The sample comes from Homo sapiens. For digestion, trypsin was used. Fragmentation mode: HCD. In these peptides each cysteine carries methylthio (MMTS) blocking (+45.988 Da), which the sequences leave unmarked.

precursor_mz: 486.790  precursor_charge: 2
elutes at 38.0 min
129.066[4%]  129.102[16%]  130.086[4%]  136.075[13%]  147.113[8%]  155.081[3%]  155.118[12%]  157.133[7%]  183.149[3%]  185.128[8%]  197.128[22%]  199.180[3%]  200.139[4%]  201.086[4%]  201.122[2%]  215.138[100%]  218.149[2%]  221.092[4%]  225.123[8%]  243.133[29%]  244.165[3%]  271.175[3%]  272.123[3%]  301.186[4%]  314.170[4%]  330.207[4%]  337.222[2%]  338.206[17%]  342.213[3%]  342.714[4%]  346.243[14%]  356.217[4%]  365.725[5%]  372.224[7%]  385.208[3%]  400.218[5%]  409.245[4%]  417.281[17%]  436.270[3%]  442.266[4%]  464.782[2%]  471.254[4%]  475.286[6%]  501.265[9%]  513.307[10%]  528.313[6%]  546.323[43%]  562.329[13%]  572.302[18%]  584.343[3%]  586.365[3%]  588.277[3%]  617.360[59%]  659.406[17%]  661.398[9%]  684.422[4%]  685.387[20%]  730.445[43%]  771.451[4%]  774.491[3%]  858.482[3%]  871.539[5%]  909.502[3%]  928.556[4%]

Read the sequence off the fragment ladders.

Since the precursor at m/z 486.790 has charge 2+, its neutral mass is 971.565 Da.

y series, read from the C-terminus, starting from water plus a proton (19.018):
y1 147.113: +128.095 = K
y2 218.149: +71.036 = A
y3 346.243: +128.094 = K
y4 417.281: +71.038 = A
y5 546.323: +129.042 = E
y6 617.360: +71.037 = A
y7 730.445: +113.085 = L/I
From the final y ion to the whole peptide (MH+): 242.13 = a gap consistent with E + L/I, or K + N

Here is the b series, read from the N-terminus and starting from a proton (1.007):
b2 243.133: +242.126 = a gap consistent with E + L/I, or K + N
b3 356.217: +113.084 = L/I

Reading, N- to C-terminus: (242.126 Da)LAEAKAK (unresolved stretches are given as masses). Mass does not tell L from I, so L stands for either.

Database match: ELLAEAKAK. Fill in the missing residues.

Gap 242.126 -> EL (242.127)
Total: 971.565 Da calculated, 971.565 Da from the precursor.

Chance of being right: 99%
Peaks accounted for:
* 129.10 = y1-18
* 130.09 = y1-17
* 147.11 = y1
* 157.13 = int. LA-28
* 185.13 = int. LA
* 200.14 = y2-18
* 201.09 = int. AE
* 201.12 = y2-17
* 215.14 = a2
* 218.15 = y2
* 225.12 = b2-18
* 243.13 = b2
* 271.18 = int. AKA
* 272.12 = int. AEA
* 314.17 = int. LAE
* 338.21 = b3-18
* 346.24 = y3
* 356.22 = b3
* 365.73 = y7^2
* 385.21 = int. LAEA
* 400.22 = int. AEAK
* 409.25 = b4-18
* 417.28 = y4
* 528.31 = y5-18
* 546.32 = y5
* 617.36 = y6
* 730.45 = y7